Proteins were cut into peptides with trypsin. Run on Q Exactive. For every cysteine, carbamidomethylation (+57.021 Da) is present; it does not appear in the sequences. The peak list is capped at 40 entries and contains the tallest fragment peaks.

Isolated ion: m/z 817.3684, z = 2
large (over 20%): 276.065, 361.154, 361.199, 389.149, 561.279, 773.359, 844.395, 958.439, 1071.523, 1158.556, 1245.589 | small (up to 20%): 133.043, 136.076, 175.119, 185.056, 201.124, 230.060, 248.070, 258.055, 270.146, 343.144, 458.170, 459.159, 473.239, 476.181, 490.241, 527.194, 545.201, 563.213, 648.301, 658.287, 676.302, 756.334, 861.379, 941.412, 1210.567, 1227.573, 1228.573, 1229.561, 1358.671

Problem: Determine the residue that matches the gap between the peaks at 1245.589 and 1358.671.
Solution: The spacing of 113.082 matches leucine or isoleucine (L/I), whose residue mass is 113.084.

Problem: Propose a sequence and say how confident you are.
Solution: CDISSLNAPDAEWR
Confidence: 0.99

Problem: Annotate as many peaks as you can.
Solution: 276.065 (b2), 773.359 (y6), 958.439 (b9), 1245.589 (y11), 389.149 (b3), 844.395 (y7), 1158.556 (y10), 1071.523 (y9), 561.279 (y4), 361.199 (y2), 361.154 (a3), 133.043 (a1), 458.170 (b4-H2O), 545.201 (b5-H2O), 175.119 (y1), 1358.671 (y12), 476.181 (b4), 248.070 (a2), 861.379 (b8), 941.412 (b9-NH3), 201.124 (int(IS)), 563.213 (b5), 658.287 (b6-H2O), 676.302 (b6), 490.241 (y3), 756.334 (y6-NH3), 648.301 (a6), 1227.573 (y11-H2O), 258.055 (b2-H2O)

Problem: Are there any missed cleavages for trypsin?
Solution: There are none.

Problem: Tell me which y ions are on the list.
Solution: y1, y2, y3, y4, y6, y7, y9, y10, y11 and y12.

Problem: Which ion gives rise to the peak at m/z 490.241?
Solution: Peak m/z 490.241 -> y3: the last 3 residues (EWR), charge 1+.